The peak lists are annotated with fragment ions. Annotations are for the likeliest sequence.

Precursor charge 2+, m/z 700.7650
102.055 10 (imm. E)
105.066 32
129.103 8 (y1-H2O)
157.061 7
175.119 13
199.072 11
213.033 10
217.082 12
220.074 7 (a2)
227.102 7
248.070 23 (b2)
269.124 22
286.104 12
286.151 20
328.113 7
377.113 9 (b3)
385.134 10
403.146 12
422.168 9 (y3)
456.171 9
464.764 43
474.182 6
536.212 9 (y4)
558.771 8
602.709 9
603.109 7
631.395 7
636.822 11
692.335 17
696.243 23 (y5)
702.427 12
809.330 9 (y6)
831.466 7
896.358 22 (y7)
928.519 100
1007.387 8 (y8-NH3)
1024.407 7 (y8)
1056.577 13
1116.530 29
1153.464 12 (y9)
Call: SC[+57.0215]EQSIC[+57.0215]NC[+57.0215]DK
How sure: 0.99
Elemental formula: C51H85N17O23S3 | Calculated monoisotopic mass: 1399.5166 Da | Mass error: -0.8 ppm | Share of listed intensity explained: 26% | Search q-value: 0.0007 | Precursor neutral mass: 1399.515 Da | Specificity: one end was not made by the enzyme

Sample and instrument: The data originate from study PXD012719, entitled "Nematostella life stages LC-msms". The sample was taken from Nematostella vectensis. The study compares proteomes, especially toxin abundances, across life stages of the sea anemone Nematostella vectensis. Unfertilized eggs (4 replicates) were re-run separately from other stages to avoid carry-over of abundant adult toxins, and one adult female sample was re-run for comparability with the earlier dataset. Cleavage enzyme: trypsin. Spectra were acquired by HCD fragmentation; the instrument was Q Exactive.